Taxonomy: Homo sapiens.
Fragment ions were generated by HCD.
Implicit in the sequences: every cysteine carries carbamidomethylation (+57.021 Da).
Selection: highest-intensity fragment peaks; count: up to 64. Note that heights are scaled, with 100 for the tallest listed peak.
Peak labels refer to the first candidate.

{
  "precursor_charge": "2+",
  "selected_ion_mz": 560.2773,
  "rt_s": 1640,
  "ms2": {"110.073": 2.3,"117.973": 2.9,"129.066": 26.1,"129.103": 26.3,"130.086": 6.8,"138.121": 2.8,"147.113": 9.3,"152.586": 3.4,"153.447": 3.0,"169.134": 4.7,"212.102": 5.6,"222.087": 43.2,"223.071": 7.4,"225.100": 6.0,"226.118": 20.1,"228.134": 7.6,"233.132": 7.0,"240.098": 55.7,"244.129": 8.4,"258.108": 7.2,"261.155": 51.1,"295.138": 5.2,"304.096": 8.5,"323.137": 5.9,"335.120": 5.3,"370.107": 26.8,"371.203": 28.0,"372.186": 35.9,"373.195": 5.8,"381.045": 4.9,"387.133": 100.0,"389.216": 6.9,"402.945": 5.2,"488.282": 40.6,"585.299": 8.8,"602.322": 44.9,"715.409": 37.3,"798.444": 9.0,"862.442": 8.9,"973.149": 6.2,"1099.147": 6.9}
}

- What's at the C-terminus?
  That is lysine (K).

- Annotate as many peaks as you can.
  387.13 is b3-H2O, 240.10 is b2-H2O, 261.16 is y2, 602.32 is y5, 488.28 is y4, 715.41 is y6, 372.19 is y3-NH3, 371.20 is y3-H2O, 129.10 is y1-H2O, 147.11 is y1, 798.44 is y7-CH4SO, 862.44 is y7, 585.30 is y5-NH3, 244.13 is y2-NH3, 228.13 is int(LN), 258.11 is b2, 389.22 is y3, 130.09 is y1-NH3

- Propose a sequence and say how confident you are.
  EQM(+15.99)LNVQNK
Probability: 0.99
Other contenders: -

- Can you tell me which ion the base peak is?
  Ion b3-H2O is the peak at m/z 387.133: the first 3 residues (EQM), charge 1+ after loss of water.

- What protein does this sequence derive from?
  Tubulin beta-4B chain (TUBB4B, P68371), residues 328 to 336 (other genes whose proteins hold it: 3).

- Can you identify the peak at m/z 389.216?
  mz=389.216; ion=y3; description=the last 3 residues (QNK), charge 1+

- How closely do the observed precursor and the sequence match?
  The calculated m/z is 560.2768, so the error is +0.9 ppm.